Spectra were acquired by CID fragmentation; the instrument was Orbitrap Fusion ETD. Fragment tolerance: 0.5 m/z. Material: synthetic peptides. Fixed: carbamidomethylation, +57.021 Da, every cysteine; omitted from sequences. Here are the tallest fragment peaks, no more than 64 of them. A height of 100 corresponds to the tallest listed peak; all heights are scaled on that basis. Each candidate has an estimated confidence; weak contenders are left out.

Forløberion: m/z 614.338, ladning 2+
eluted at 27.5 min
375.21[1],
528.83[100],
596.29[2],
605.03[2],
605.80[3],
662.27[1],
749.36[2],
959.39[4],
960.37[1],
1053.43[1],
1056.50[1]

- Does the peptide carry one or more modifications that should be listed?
  No, none to report.

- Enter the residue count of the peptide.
  Residue count: 12.

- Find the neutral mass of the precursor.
  1226.661 Da, i.e. (m/z − 1.00728) × 2.

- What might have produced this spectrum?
  GNPPLSSTVTVR
Confidence: secure
Close rivals: -

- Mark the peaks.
  y3 = 375.21; y7 = 749.36; y9 = 959.39; y10^2+ = 528.83; b11 = 1053.43; parent-H2O^2+ = 605.03; y9 M+1 = 960.37

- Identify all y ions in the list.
  y3, y7, y9 and y10.

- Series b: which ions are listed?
  b11.